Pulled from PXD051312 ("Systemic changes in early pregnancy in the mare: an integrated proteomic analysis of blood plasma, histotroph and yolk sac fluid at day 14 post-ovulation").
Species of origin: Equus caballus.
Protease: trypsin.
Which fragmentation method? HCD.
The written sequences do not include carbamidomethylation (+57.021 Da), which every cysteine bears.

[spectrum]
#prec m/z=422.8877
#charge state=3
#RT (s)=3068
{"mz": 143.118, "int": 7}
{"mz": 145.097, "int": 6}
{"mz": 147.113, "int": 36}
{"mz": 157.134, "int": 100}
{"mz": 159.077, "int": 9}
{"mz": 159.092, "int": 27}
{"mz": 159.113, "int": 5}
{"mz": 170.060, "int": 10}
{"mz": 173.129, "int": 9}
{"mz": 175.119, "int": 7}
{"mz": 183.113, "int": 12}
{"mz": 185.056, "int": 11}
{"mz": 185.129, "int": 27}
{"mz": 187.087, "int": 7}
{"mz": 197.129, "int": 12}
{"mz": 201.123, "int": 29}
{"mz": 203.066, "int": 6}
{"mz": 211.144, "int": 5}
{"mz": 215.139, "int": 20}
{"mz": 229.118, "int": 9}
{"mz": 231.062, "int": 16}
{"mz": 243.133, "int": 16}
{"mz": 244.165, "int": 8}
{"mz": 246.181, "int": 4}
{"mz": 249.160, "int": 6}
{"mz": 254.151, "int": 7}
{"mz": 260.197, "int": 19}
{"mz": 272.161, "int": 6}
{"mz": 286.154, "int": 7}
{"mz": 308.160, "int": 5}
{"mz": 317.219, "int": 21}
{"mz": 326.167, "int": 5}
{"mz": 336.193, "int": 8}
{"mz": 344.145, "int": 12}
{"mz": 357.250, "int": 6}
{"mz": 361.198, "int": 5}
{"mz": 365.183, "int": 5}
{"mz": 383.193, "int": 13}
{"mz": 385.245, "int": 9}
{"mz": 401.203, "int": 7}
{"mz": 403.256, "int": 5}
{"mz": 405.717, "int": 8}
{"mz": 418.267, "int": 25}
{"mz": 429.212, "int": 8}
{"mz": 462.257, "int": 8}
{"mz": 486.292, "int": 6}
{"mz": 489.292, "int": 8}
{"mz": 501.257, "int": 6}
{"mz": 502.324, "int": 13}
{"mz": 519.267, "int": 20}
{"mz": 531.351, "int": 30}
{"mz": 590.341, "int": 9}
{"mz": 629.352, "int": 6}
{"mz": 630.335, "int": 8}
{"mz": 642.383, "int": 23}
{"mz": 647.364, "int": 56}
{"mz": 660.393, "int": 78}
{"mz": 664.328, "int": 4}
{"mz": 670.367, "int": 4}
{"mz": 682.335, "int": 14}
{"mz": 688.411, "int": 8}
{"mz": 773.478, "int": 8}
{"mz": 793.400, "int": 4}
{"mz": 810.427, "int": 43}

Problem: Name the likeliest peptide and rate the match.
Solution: LDDLYGTWRK
Confidence in the match: almost certain
Runners-up: n/a

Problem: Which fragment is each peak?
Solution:
- y1, 147.113
- y3, 489.292
- y4, 590.341
- y5, 647.364
- y6, 810.427
- y6(2+), 405.717
- y7(2+), 462.257
- b2, 229.118
- b3, 344.145
- y5-H2O, 629.352
- y5-NH3, 630.335
- y6-NH3, 793.400
- a2, 201.123
- int GTWR, 501.257
- imm. W, 159.092
Likely also present: ALELTGLK/2 at m/z 422.76, with b2 185.129, y2 260.197, y3 317.219, y4 418.267, y5 531.351, y6 660.393, y7 773.478